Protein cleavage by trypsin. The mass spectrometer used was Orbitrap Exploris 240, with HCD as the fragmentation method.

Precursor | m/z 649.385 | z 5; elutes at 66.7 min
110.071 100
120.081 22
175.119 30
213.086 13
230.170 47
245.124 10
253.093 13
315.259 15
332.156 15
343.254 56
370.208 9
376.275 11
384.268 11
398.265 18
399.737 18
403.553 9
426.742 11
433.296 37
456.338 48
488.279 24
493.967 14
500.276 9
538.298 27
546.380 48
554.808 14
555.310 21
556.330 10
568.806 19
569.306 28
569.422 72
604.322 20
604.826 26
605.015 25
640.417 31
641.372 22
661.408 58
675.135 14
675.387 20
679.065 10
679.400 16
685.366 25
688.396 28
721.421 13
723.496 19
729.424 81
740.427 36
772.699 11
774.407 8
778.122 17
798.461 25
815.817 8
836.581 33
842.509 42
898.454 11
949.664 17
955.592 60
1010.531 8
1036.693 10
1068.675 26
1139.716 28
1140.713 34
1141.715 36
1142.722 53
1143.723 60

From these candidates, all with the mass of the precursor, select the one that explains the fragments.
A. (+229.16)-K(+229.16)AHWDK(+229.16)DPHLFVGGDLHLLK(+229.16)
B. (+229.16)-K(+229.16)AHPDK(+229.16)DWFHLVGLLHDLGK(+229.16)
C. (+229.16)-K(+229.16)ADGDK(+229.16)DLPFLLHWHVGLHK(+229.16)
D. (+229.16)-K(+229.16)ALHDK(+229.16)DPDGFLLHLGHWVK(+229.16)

Choice B, (+229.16)-K(+229.16)AHPDK(+229.16)DWFHLVGLLHDLGK(+229.16).

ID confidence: high
Identified fragments: imm. H at 110.071, imm. F at 120.081, whole tag at 230.170, y_1+ at 376.275, b_3++ at 398.265, y_5++ at 399.737, y_2+ at 433.296, b_7+++ at 493.967, y_3+ at 546.380, b_9+++ at 605.015, y_4+ at 661.408, internal-PDK(+229.16)D at 685.366, b_11+++ at 688.396, b_12+++ at 721.421, b_13+++ at 740.427, b_14+++ at 778.122, y_5+ at 798.461, b_15+++ at 815.817
Probably mixed in: (+229.16)-LILPGLISSR/2 at m/z 649.42, with y_1+ at 175.119, b_2+ at 456.338, b_3+ at 569.422, b_5+ at 723.496, y_7+ at 729.424, b_6+ at 836.581, y_8+ at 842.509, b_7+ at 949.664, y_9+ at 955.592, b_8+ at 1036.693